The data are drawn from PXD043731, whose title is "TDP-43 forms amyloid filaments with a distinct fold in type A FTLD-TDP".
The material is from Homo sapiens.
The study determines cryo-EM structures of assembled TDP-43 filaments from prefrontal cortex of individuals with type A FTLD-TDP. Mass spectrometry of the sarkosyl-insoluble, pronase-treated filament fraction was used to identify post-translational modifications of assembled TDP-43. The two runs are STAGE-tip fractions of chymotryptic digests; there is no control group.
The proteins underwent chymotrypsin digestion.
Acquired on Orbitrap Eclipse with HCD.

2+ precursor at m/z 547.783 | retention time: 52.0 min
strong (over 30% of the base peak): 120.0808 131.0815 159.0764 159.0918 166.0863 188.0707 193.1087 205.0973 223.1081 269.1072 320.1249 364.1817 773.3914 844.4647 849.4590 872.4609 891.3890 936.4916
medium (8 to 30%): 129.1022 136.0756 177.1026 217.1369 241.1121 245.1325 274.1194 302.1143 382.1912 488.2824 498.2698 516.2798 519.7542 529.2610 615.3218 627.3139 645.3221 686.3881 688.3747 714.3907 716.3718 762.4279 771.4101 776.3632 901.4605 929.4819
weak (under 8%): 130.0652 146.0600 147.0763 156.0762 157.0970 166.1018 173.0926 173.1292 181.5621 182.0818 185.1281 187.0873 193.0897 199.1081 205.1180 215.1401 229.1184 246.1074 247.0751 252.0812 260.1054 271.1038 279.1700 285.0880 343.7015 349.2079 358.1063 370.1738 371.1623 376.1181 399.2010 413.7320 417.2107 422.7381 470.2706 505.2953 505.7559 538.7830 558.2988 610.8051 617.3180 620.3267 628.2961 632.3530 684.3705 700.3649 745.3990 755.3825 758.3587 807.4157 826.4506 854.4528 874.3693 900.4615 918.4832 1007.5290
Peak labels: 936.4916 [y10], 223.1081 [y2], 166.0863 [y1], 844.4647 [a10], 120.0808 [Imm-F], 872.4609 [b10], 131.0815 [a2], 773.3914 [b9], 849.4590 [y9], 159.0764 [b2], 929.4819 [b11], 762.4279 [y8], 688.3747 [y7-NH3], 716.3718 [b8], 854.4528 [b10-H2O], 1007.5290 [y11], 755.3825 [b9-H2O], 246.1074 [b3], 538.7830 [precursor-H2O²⁺], 745.3990 [y8-NH3], 918.4832 [y10-H2O]
Candidates:
  SASSGRGLGVGF (prob. 99%)
Formula: C46H75N15O16
Share of listed intensity explained: 37%
Bond coverage: 8 of 11
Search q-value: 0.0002
Taxon: Homo sapiens
Precursor neutral mass: 1093.551 Da
Order not fixed by the main ion series: G5-L8
Likely also present: KSNSVEMDW, charge 2, m/z 548.24; its peaks: 205.0973 [y1], 320.1249 [y2], 417.2107 [b4], 516.2798 [b5], 645.3221 [b6], 776.3632 [b7], 891.3890 [b8]